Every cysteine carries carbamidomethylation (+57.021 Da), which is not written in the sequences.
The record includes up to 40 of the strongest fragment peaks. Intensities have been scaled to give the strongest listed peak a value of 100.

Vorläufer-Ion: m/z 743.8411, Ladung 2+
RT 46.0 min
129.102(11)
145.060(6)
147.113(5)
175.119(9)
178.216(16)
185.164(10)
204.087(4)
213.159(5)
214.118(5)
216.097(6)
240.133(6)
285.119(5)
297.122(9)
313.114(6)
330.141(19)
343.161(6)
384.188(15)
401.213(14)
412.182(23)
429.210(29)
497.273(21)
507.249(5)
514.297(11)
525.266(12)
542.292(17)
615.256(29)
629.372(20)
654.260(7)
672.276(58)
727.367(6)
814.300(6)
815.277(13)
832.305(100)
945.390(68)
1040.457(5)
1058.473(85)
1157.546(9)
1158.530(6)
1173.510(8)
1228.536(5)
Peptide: SGANVLICGPN[-17.0265]GCGK (more likely than not)
Fragment ions: 129.102 = y1-H2O, 145.060 = b2, 147.113 = y1, 185.164 = VL-CO internal, 213.159 = VL internal, 214.118 = NV internal, 216.097 = b3, 313.114 = b4-NH3, 330.141 = b4, 401.213 = a5, 412.182 = b5-NH3, 429.210 = b5, 514.297 = a6, 525.266 = b6-NH3, 542.292 = b6, 615.256 = y6, 672.276 = y7, 815.277 = y8-NH3, 832.305 = y8, 945.390 = y9, 1058.473 = y10, 1157.546 = y11

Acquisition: The sample analysed here came from Homo sapiens. Enzyme: trypsin. Measurements were performed with Orbitrap Fusion Lumos as the instrument.